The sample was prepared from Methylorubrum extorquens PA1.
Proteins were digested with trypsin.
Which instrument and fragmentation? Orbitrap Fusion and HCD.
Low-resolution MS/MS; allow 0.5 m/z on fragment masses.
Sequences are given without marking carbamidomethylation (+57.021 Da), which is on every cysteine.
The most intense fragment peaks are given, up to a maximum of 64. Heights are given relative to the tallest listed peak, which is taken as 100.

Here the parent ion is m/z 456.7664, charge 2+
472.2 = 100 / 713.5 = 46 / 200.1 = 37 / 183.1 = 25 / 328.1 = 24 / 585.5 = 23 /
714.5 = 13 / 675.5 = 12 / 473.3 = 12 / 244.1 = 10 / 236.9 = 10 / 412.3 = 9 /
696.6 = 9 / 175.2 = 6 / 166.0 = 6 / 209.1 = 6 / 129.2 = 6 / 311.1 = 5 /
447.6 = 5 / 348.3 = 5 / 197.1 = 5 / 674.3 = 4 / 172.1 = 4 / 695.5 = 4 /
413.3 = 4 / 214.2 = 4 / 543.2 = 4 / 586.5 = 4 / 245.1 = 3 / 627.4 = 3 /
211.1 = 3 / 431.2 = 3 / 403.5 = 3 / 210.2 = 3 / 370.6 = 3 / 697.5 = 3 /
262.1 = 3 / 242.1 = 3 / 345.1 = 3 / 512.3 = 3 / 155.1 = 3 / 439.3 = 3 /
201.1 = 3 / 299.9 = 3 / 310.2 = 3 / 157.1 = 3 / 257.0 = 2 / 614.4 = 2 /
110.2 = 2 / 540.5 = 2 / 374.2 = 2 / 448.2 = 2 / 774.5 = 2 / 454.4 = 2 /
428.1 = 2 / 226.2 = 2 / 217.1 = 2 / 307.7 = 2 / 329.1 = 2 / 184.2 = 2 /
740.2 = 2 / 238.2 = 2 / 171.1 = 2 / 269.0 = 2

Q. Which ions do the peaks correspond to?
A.
y1-18: 157.1
a2: 172.1
y1: 175.2
b2-17: 183.1
b2: 200.1
y4^2: 236.9
y2-18: 244.1
y2: 262.1
b3-18: 310.2
b3-17: 311.1
b3: 328.1
y7-18^2: 412.3
y4-18: 454.4
y4: 472.2
y4 M+1: 473.3
y5: 585.5
y5 M+1: 586.5
y6-18: 695.5
y6-17: 696.6
y6-17 M+1: 697.5
y6: 713.5
y6 M+1: 714.5

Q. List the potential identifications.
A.
  AQQIPISR (confident)

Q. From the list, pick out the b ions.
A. b2 and b3.

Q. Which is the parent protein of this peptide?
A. MBL fold metallo-hydrolase (KEC54_23290, A0AAX3WEY5), residues 2 to 9; number of other genes with the same peptide: 2.